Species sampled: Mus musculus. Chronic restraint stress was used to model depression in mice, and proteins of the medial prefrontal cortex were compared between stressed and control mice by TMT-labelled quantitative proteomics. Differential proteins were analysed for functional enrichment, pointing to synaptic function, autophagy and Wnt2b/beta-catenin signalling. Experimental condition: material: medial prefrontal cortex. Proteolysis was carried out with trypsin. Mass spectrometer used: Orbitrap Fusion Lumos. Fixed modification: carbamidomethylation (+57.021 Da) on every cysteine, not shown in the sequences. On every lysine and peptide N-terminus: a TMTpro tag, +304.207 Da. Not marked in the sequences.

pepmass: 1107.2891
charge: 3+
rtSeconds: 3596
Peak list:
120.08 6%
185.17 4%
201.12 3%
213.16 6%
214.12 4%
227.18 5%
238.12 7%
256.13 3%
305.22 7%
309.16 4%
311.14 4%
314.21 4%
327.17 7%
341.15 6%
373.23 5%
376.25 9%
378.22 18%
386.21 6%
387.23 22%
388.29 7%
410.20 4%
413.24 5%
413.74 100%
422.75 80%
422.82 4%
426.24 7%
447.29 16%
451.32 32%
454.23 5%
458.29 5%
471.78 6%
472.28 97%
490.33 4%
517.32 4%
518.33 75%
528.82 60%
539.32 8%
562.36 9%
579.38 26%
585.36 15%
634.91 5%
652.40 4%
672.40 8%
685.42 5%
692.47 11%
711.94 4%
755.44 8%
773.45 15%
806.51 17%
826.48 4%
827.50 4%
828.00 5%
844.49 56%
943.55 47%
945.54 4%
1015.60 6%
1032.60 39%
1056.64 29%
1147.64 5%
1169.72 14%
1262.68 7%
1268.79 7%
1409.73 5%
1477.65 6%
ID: AAAPGTAVLLVTANVGSLFDDPENLQK
Match probability: 99%
Modifications: only the fixed ones
Elemental formula: C136[13C]14H245N33[15N]4O46
Explained intensity: 52%
Backbone bonds with an ion: 17 of 26
Protein: Inositol polyphosphate-5-phosphatase A (Inpp5a, Q7TNC9)
Protein's organism: Mus musculus
Order not fixed by the main ion series: P4-G5, T12-L18, F19-D20, P22-E23
Assignments: 120.08 immonium F | 185.17 internal-VL-CO | 201.12 internal-VT | 213.16 internal-VL | 214.12 internal-NV | 227.18 internal-LL | 238.12 internal-PGT-H2O | 256.13 internal-PGT | 305.22 cleaved tag | 314.21 internal-LVT | 327.17 internal-APGT | 341.15 internal-PEN | 376.25 b1 | 386.21 internal-VTAN | 426.24 internal-PGTAV | 447.29 b2 | 451.32 y1 | 454.23 internal-PENL | 490.33 a3 | 518.33 b3 | 539.32 internal-PGTAVL | 562.36 y2-NH3 | 579.38 y2 | 672.40 b5 | 692.47 y3 | 755.44 b6-H2O | 773.45 b6 | 806.51 y4 | 826.48 b7-H2O | 844.49 b7 | 943.55 b8 | 1032.60 y6 | 1056.64 b9 | 1147.64 y7 | 1169.72 b10 | 1268.79 b11 | 1409.73 y9